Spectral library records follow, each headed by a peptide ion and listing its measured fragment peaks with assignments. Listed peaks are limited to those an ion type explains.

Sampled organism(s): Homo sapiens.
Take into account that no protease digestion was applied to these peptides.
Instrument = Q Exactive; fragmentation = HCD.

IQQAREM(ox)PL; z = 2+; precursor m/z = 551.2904
132.102	36	y1
214.155	47	a2
225.123	178	b2-NH3
229.155	923	y2
242.150	467	b2
257.125	36	internal QQ
370.209	44	b3
376.190	39	y3
437.217	120	b7 2+
477.230	36	b8-NH3 2+
485.743	250	b8 2+
494.751	67	y8 2+
519.291	161	prec-CH4SO 2+
597.343	66	b5
661.333	70	y5
668.372	82	y6-CH4SO
726.390	74	b6
732.371	247	y6
796.430	450	y7-CH4SO
842.419	75	y7-H2O
843.403	79	y7-NH3
860.429	999	y7
873.426	509	b7
924.494	46	y8-CH4SO
971.459	118	y8-NH3
988.489	150	y8
Confidence in the match: 0.99

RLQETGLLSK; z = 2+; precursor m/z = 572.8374
129.102	511	y1-H2O
130.086	217	y1-NH3
147.112	470	y1
171.113	38	internal GL
201.123	62	internal LS
216.134	225	y2-H2O
217.118	34	y2-NH3
234.145	914	y2
334.180	63	b6-H2O 2+
343.184	34	b6 2+
347.229	203	y3
398.251	25	b3
399.726	46	b7 2+
499.784	49	b9 2+
527.294	75	b4
563.833	349	prec-H2O 2+
618.381	54	y6
628.340	51	b5
685.362	414	b6
770.451	219	a7
781.419	48	b7-NH3
798.446	999	b7
883.535	475	a8
894.505	35	b8-NH3
911.530	945	b8
970.568	122	a9
980.550	62	b9-H2O
988.575	28	y9
998.562	418	b9
Confidence in the match: 0.99

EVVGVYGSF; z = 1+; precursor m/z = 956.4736
129.102	84	internal VG-CO
136.075	220	Y immonium
157.097	83	internal VG
166.086	68	y1
201.123	138	a2
221.092	79	internal YG
229.118	265	b2
235.107	127	y2-H2O
235.143	34	internal VY-CO
253.118	211	y2
256.165	240	internal VVG
263.139	53	internal VY
292.129	42	y3-H2O
308.124	186	internal YGS
310.140	88	y3
320.160	130	internal GVY
328.186	114	b3
355.233	49	internal VVGV
357.213	100	a4
367.197	443	b4-H2O
377.181	98	internal GVYG
385.208	999	b4
419.229	74	internal VGVY
455.192	175	y4-H2O
456.281	384	a5
466.266	185	b5-H2O
473.202	330	y4
484.276	410	b5
572.272	46	y5
611.281	65	y6-H2O
619.345	61	a6
629.291	42	y6
647.343	58	b6
704.360	49	b7
710.350	47	y7-H2O
728.360	111	y7
Confidence in the match: 0.99

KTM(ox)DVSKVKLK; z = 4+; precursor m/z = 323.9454
147.113	334	y1
230.149	99	b2
242.186	89	y2-H2O
260.197	288	y2
308.231	119	y5 2+
313.186	109	b3-CH4SO
319.691	97	prec-NH3 4+
342.742	216	y6-H2O 2+
343.232	97	y6-NH3 2+
351.747	999	y6 2+
388.292	126	y3
388.890	91	y10 3+
428.211	130	b4-CH4SO
458.795	87	y8 2+
475.186	206	b4-NH3
487.360	531	y4
492.212	352	b4
702.487	151	y6
Confidence in the match: 0.99